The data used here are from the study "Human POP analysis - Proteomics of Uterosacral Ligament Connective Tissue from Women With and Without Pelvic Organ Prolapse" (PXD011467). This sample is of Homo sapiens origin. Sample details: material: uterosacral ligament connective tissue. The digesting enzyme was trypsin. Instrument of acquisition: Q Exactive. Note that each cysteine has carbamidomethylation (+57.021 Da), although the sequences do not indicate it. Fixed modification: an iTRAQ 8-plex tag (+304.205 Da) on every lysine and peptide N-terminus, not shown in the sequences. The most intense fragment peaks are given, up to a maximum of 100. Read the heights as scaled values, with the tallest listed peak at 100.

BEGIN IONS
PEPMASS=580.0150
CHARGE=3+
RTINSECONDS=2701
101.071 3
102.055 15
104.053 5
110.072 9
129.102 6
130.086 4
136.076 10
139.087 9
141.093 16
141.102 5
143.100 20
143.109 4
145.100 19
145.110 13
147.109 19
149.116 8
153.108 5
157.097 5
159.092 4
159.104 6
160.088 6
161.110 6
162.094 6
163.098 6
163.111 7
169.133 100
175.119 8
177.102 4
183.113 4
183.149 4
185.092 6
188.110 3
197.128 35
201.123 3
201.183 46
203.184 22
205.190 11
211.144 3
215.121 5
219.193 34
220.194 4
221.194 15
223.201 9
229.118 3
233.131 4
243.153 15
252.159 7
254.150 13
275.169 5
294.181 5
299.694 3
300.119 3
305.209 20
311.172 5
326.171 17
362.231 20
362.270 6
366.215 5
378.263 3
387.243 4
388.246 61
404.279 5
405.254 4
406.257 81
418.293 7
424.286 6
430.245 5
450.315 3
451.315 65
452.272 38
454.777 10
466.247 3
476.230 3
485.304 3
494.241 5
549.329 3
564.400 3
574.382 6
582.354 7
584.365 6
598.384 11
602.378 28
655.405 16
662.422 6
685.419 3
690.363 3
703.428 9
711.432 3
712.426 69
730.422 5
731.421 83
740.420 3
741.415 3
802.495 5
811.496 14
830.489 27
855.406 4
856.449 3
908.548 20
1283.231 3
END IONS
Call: TPVEVPVGGFK (prob. 0.99)
Formula: C67[13C]14H132N18[15N]2O21 | Share of listed intensity explained: 40% | Cleavages seen: 9 of 10 | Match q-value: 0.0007 | Organism: Homo sapiens | Measured neutral mass: 1737.023 Da | Residues whose order the peaks leave open: P2-V3
Peak identities: 102.055 is Imm-E | 254.150 is int(PVG) | 299.694 is y2++ | 305.209 is cleaved tag | 311.172 is int(PVGG) | 326.171 is int(PVE) | 378.263 is a1+ | 406.257 is b1+ | 451.315 is y1+ | 454.777 is y6++ | 485.304 is b2-H2O+ | 574.382 is a3+ | 584.365 is b3-H2O+ | 598.384 is y2+ | 602.378 is b3+ | 655.405 is y3+ | 703.428 is a4+ | 712.426 is y4+ | 731.421 is b4+ | 802.495 is a5+ | 811.496 is y5+ | 830.489 is b5+ | 908.548 is y6+